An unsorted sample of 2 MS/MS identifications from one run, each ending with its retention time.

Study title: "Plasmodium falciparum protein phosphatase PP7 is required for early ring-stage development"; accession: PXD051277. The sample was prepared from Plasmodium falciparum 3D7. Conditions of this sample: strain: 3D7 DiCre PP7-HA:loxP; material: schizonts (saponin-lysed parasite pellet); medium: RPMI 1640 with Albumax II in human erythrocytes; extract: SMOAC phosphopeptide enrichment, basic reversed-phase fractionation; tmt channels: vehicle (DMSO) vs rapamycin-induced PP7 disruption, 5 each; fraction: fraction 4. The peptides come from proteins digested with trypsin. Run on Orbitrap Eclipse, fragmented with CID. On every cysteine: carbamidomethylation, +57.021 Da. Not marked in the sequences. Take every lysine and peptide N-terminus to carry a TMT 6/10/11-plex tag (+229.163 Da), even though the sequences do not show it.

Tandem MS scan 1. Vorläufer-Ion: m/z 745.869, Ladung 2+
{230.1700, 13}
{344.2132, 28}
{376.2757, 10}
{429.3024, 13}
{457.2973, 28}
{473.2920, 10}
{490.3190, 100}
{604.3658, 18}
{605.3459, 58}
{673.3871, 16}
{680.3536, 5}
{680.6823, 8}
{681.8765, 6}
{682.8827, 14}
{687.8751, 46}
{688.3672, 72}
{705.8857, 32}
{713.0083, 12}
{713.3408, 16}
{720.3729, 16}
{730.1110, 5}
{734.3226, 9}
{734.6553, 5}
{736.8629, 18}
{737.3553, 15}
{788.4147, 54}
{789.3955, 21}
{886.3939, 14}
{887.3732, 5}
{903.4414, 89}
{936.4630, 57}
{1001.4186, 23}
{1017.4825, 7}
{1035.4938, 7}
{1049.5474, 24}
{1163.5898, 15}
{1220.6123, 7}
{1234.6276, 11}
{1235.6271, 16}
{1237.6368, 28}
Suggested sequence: NIFS[+79.9663]DDNK
Confidence in the match: 99%
What each peak is:
{230.1700, 13} "cleaved tag"
{344.2132, 28} "b1"
{376.2757, 10} "y1"
{429.3024, 13} "a2"
{457.2973, 28} "b2"
{473.2920, 10} "y2-17"
{490.3190, 100} "y2"
{604.3658, 18} "b3"
{605.3459, 58} "y3"
{673.3871, 16} "b4-98"
{680.3536, 5} "unassigned"
{680.6823, 8} "unassigned"
{681.8765, 6} "unassigned"
{682.8827, 14} "unassigned"
{687.8751, 46} "unassigned"
{688.3672, 72} "unassigned"
{705.8857, 32} "unassigned"
{713.0083, 12} "unassigned"
{713.3408, 16} "unassigned"
{720.3729, 16} "y4"
{730.1110, 5} "unassigned"
{734.3226, 9} "unassigned"
{734.6553, 5} "unassigned"
{736.8629, 18} "precursor-18^2"
{737.3553, 15} "precursor-17^2"
{788.4147, 54} "b5-98"
{789.3955, 21} "y5-98"
{886.3939, 14} "b5"
{887.3732, 5} "y5"
{903.4414, 89} "b6-98"
{936.4630, 57} "y6-98"
{1001.4186, 23} "b6"
{1017.4825, 7} "b7-98"
{1035.4938, 7} "unassigned"
{1049.5474, 24} "y7-98"
{1163.5898, 15} "unassigned"
{1220.6123, 7} "unassigned"
{1234.6276, 11} "unassigned"
{1235.6271, 16} "unassigned"
{1237.6368, 28} "unassigned"
Recorded at 81.3 min

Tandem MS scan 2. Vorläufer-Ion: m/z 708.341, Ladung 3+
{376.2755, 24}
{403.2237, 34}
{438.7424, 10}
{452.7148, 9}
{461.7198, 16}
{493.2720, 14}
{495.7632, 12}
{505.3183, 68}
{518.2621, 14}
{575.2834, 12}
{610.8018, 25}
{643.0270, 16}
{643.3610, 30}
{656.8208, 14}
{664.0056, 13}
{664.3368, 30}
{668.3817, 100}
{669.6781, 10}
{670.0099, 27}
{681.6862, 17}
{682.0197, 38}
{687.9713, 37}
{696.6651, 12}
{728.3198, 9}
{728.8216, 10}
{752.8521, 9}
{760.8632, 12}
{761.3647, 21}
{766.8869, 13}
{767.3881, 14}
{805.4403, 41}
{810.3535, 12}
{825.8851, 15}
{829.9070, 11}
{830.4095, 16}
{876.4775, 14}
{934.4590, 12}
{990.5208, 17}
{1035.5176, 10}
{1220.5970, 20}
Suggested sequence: HGS[+79.9663]NNSNINAHYEK
Confidence in the match: 85%
Competing matches: HGSNNS[+79.9663]NINAHYEK, probability 15%
What each peak is under the best match:
{376.2755, 24} "y1"
{403.2237, 34} "y4^2"
{438.7424, 10} "y5^2"
{452.7148, 9} "unassigned"
{461.7198, 16} "b7-98^2"
{493.2720, 14} "b3-98"
{495.7632, 12} "y6^2"
{505.3183, 68} "y2"
{518.2621, 14} "b8-98^2"
{575.2834, 12} "b9-98^2"
{610.8018, 25} "b10-98^2"
{643.0270, 16} "unassigned"
{643.3610, 30} "unassigned"
{656.8208, 14} "unassigned"
{664.0056, 13} "unassigned"
{664.3368, 30} "unassigned"
{668.3817, 100} "y3"
{669.6781, 10} "unassigned"
{670.0099, 27} "unassigned"
{681.6862, 17} "unassigned"
{682.0197, 38} "unassigned"
{687.9713, 37} "unassigned"
{696.6651, 12} "unassigned"
{728.3198, 9} "b11^2"
{728.8216, 10} "b11^2 13C"
{752.8521, 9} "unassigned"
{760.8632, 12} "b12-98^2"
{761.3647, 21} "b12-98^2 13C"
{766.8869, 13} "y11^2"
{767.3881, 14} "y11^2 13C"
{805.4403, 41} "y4"
{810.3535, 12} "unassigned"
{825.8851, 15} "unassigned"
{829.9070, 11} "y13-98^2"
{830.4095, 16} "y13-98^2 13C"
{876.4775, 14} "y5"
{934.4590, 12} "unassigned"
{990.5208, 17} "y6"
{1035.5176, 10} "b8-98"
{1220.5970, 20} "b10-98"
Recorded at 31.9 min